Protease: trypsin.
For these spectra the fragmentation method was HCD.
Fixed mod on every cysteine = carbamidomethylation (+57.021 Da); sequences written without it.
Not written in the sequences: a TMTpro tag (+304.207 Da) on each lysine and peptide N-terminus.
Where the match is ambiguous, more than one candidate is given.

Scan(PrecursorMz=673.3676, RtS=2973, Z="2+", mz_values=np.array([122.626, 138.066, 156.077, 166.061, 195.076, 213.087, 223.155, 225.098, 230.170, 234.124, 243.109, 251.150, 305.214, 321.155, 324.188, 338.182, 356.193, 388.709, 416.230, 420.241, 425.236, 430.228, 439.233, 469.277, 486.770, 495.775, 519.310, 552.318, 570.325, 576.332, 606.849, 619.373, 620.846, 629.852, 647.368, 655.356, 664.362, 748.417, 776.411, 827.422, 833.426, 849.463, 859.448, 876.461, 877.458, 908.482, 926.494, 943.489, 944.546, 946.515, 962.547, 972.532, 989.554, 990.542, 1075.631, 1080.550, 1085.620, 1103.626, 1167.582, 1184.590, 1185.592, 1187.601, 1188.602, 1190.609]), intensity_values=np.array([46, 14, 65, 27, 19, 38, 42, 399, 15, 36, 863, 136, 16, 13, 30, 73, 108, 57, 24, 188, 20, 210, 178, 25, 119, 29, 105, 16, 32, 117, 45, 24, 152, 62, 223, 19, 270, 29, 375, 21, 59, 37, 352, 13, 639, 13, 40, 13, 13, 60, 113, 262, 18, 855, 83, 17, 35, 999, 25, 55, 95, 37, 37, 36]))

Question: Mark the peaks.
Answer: 243.11 is y2 | 356.19 is y3 | 469.28 is y4 | 570.33 is y5 | 827.42 is y8 | 926.49 is y9 | 420.24 is b1 | 519.31 is b2 | 576.33 is b3 | 647.37 is b4 | 776.41 is b5 | 877.46 is b6 | 990.54 is b7 | 1103.63 is b8 | 620.85 is b9++ | 225.10 is y2-H2O | 338.18 is y3-H2O | 552.32 is y5-H2O | 908.48 is y9-H2O | 859.45 is b6-H2O | 972.53 is b7-H2O | 1085.62 is b8-H2O | 619.37 is a4 | 748.42 is a5 | 849.46 is a6 | 962.55 is a7 | 1075.63 is a8 | 664.36 is parent-H2O++ | 223.16 is int LH-CO | 251.15 is int LH | 305.21 is whole tag

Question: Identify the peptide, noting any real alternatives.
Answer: DVGAETLLHS
Match confidence: 99%

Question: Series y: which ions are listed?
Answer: y2, y3, y4, y5, y8 and y9.